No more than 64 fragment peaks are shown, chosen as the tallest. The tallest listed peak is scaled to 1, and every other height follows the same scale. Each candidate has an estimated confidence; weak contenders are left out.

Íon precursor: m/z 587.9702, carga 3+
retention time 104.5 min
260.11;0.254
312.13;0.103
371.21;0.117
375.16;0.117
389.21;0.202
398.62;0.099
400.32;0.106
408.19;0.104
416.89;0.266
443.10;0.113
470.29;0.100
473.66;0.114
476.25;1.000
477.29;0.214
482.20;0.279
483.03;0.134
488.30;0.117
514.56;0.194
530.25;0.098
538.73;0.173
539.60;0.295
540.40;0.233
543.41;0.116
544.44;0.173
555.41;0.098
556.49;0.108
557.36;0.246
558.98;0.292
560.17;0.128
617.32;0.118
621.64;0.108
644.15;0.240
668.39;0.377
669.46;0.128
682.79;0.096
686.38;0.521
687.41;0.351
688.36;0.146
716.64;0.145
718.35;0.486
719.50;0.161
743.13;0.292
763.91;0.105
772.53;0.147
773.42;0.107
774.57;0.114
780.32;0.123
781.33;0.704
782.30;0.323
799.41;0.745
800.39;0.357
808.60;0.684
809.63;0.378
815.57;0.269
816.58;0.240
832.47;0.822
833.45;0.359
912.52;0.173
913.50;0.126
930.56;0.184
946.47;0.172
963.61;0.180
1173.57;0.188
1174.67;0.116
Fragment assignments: [(260.11, "y2"), (389.21, "y3"), (476.25, "y4"), (718.35, "y6"), (832.47, "y7"), (416.89, "y7^2"), (963.61, "y8"), (482.20, "y8^2"), (538.73, "y9^2"), (781.33, "y13^2"), (557.36, "b5"), (686.38, "b6"), (799.41, "b7"), (400.32, "b7^2"), (930.56, "b8"), (1173.57, "b10"), (644.15, "b11^2"), (808.60, "b14^2"), (371.21, "y3-H2O"), (946.47, "y8-NH3"), (477.29, "y4 13C"), (719.50, "y6 13C"), (800.39, "b7 13C"), (833.45, "y7 13C"), (1174.67, "b10 13C")]
Best candidate: LSINEELMNELSEIK
Assignment confidence: 99%
Calculated monoisotopic mass: 1760.8866 Da | Mass error: +1.2 ppm | Intensity explained: 57% | Bond coverage: 11 of 14

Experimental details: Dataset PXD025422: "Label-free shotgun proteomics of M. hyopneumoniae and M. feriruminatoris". The study covers Mesomycoplasma hyopneumoniae 232 and Mycoplasma feriruminatoris. For digestion, trypsin was used. Which instrument and fragmentation? LTQ Orbitrap Velos and CID. MS2 resolution: low (0.5 m/z tolerance).